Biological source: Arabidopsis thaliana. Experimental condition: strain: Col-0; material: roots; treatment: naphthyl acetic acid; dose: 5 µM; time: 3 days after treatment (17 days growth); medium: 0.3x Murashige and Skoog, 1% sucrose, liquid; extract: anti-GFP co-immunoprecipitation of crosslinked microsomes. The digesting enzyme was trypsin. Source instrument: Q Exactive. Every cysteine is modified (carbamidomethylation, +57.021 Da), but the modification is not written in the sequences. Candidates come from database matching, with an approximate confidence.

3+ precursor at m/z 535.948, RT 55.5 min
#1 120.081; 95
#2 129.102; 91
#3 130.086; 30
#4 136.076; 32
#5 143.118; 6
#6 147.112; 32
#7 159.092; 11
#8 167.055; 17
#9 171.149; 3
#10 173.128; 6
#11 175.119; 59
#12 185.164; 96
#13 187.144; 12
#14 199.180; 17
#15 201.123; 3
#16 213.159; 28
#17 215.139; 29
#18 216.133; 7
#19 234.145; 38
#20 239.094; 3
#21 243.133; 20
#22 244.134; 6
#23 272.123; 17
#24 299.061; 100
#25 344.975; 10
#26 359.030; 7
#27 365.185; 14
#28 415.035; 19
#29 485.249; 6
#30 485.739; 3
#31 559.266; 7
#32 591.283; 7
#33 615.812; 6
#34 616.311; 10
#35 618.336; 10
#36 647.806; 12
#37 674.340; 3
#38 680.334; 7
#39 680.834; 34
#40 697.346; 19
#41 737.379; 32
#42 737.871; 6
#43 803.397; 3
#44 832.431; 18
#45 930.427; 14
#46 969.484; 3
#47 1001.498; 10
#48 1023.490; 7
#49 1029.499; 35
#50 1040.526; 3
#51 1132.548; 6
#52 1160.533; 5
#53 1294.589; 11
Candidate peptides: {"LVVGDVFREPEMSK": "secure, 99%"}
PTMs: none
Elemental formula: C71H116N18O22S
Monoisotopic mass: 1604.8232 Da
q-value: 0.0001
Neutral mass: 1604.822 Da
Order not fixed by the main ion series: L1-V2, G4-V6, F7-E9, P10-E11
Identified fragments: Imm-F = 120.081 | y1-H2O = 129.102 | y1-NH3 = 130.086 | y1 = 147.112 | a2 = 185.164 | b2 = 213.159 | y2-H2O = 216.133 | y2 = 234.145 | int. VGD = 272.123 | y3 = 365.185 | y5 = 591.283 | y11 2+ = 647.806 | y12 2+ = 697.346 | y13-H2O 2+ = 737.871 | y8 = 1023.490